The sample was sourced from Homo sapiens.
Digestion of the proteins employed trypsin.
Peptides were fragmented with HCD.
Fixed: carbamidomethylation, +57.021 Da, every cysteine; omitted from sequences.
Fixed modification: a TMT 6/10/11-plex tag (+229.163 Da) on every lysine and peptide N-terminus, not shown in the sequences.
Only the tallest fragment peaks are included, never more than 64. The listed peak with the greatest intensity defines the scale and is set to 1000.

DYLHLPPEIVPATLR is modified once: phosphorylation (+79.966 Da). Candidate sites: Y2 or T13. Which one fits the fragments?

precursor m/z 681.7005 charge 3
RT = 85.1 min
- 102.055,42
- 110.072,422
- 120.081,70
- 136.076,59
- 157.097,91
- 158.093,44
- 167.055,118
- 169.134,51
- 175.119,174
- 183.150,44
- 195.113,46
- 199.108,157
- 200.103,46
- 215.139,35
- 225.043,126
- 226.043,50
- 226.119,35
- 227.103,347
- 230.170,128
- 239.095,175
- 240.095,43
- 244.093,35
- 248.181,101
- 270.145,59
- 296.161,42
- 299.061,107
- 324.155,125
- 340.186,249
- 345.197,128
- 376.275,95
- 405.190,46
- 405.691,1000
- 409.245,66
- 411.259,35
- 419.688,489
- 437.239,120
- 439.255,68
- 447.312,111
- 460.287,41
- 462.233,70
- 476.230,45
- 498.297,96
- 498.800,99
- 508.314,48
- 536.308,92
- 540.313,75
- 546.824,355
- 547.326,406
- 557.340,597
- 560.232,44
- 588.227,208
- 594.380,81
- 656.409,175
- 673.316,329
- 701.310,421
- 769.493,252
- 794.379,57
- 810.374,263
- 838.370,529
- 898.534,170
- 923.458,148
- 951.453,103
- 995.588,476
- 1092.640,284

DY(+79.97)LHLPPEIVPATLR, modified at Y2. Checked against b4^2+ at 419.688, y5 at 557.340 and b4 at 838.370: Y2 fits, no fit for T13.

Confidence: confident
Annotated peaks: 557.340 y5; 838.370 b4; 419.688 b4^2+; 995.588 y9; 110.072 immonium H; 701.310 b3; 547.326 y10^2+ isotope; 546.824 y10^2+; 227.103 internal-PE; 673.316 a3; 1092.640 y10; 810.374 a4; 769.493 y7; 340.186 internal-PEI; 588.227 b2; 656.409 y6; 175.119 y1; 898.534 y8; 199.108 internal-PE-CO; 923.458 a5; 230.170 tag ion; 345.197 b1; 324.155 internal-PPE; 437.239 internal-LPPE; 951.453 b5; 498.800 y9^2+ isotope; 498.297 y9^2+; 536.308 internal-PPEIV; 540.313 y5-NH3; 439.255 internal-PEIV; 270.145 internal-PAT; 136.076 immonium Y; 195.113 internal-PP; 476.230 b5^2+; 560.232 a2; 158.093 y1-NH3; 102.055 immonium E; 460.287 y4; 215.139 internal-TL